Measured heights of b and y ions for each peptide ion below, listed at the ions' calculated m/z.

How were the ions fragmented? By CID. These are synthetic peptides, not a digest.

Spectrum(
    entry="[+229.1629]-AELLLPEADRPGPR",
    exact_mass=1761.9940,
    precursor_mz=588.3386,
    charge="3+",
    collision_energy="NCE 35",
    peak_list={175.119: (2, "y(1)"), 213.627: (1, "y(4)++"), 272.172: (2, "y(2)"), 291.677: (100, "y(5)++"), 301.207: (4, "b(1)"), 329.193: (4, "y(3)"), 349.191: (1, "y(6)++"), 384.709: (47, "y(7)++"), 426.246: (50, "y(4)"), 430.250: (16, "b(2)"), 543.334: (28, "b(3)"), 554.299: (8, "y(10)++"), 610.841: (7, "y(11)++"), 656.418: (74, "b(4)"), 667.383: (28, "y(12)++"), 669.385: (36, "b(10)++"), 697.374: (2, "y(6)"), 717.911: (1, "b(11)++"), 731.904: (10, "y(13)++"), 746.422: (7, "b(12)++"), 768.411: (8, "y(7)"), 769.502: (60, "b(5)"), 794.948: (25, "b(13)++"), 897.454: (1, "y(8)"), 994.506: (8, "y(9)"), 995.597: (14, "b(7)"), 1066.635: (1, "b(8)"), 1181.661: (24, "b(9)")}
)

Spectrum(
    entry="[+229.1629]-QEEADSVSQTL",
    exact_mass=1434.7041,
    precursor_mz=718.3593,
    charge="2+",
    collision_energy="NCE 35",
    peak_list={233.150: (5, "y(2)"), 448.240: (21, "y(4)"), 547.309: (5, "y(5)"), 616.314: (11, "b(3)"), 634.341: (11, "y(6)"), 687.351: (100, "b(4)"), 802.378: (11, "b(5)"), 889.410: (11, "b(6)"), 988.478: (68, "b(7)"), 1075.510: (11, "b(8)"), 1203.569: (21, "b(9)")}
)

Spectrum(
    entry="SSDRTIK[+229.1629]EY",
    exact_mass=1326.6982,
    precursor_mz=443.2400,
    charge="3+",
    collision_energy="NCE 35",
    peak_list={175.071: (4, "b(2)"), 182.081: (24, "y(1)"), 311.124: (5, "y(2)"), 330.669: (8, "b(6)++"), 334.694: (2, "y(3)++"), 391.237: (2, "y(4)++"), 509.298: (82, "b(7)++"), 519.811: (3, "y(6)++"), 547.247: (3, "b(5)"), 573.819: (100, "b(8)++"), 577.324: (30, "y(7)++"), 620.840: (4, "y(8)++"), 660.331: (2, "b(6)"), 668.382: (17, "y(3)")}
)

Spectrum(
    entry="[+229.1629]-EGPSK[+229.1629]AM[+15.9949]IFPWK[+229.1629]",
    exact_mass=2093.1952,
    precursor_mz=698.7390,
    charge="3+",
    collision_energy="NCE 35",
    peak_list={376.276: (10, "y(1)"), 479.292: (10, "b(5)++"), 514.811: (30, "b(6)++"), 588.328: (20, "b(7)++"), 644.870: (40, "b(8)++"), 659.408: (100, "y(3)"), 718.405: (60, "b(9)++"), 806.476: (30, "y(4)"), 868.502: (20, "y(11)++"), 919.560: (10, "y(5)")}
)

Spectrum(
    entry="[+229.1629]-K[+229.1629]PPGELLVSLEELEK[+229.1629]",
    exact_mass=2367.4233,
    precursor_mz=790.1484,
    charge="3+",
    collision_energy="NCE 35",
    peak_list={342.744: (5, "b(2)++"), 376.276: (41, "y(1)"), 484.302: (9, "b(5)++"), 505.318: (33, "y(2)"), 540.845: (13, "b(6)++"), 587.428: (22, "b(1)"), 588.340: (9, "y(8)++"), 597.387: (33, "b(7)++"), 618.402: (29, "y(3)"), 644.882: (3, "y(9)++"), 646.921: (45, "b(8)++"), 684.481: (6, "b(2)"), 690.437: (36, "b(9)++"), 701.424: (9, "y(10)++"), 747.445: (48, "y(4)"), 765.945: (14, "y(11)++"), 781.534: (24, "b(3)"), 794.456: (1, "y(12)++"), 811.500: (36, "b(11)++"), 838.555: (2, "b(4)"), 842.982: (6, "y(13)++"), 876.488: (100, "y(5)"), 891.509: (11, "y(14)++"), 932.563: (33, "b(13)++"), 967.598: (3, "b(5)"), 989.572: (12, "y(6)"), 997.085: (25, "b(14)++"), 1076.604: (27, "y(7)"), 1080.682: (3, "b(6)"), 1175.672: (8, "y(8)"), 1193.766: (5, "b(7)"), 1288.756: (2, "y(9)"), 1292.834: (5, "b(8)"), 1379.866: (1, "b(9)"), 1401.840: (1, "y(10)"), 1782.010: (1, "y(14)")}
)